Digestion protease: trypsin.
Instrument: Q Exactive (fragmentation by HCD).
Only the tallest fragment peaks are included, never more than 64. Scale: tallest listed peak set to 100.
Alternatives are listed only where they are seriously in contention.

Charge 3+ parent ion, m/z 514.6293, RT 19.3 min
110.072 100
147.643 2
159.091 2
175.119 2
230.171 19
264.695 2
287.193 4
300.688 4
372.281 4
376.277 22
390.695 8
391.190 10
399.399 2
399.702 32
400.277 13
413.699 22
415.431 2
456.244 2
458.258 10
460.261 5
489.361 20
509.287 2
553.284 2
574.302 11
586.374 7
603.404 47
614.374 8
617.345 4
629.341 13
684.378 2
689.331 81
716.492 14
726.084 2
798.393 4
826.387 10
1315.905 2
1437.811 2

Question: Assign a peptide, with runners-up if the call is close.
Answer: [TMT6plex]-TENDHINLK[TMT6plex] - firm, 99%

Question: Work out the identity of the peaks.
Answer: 110.072 = immonium H; 230.171 = whole tag; 376.277 = y1; 413.699 = b5(2+); 460.261 = b2; 489.361 = y2; 574.302 = b3; 586.374 = y3-17; 603.404 = y3; 689.331 = b4; 716.492 = y4; 798.393 = a5; 826.387 = b5

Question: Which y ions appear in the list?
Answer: y1, y2, y3 and y4.

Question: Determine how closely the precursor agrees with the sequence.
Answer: A theoretical m/z of 514.6278 puts the error at +3.0 ppm.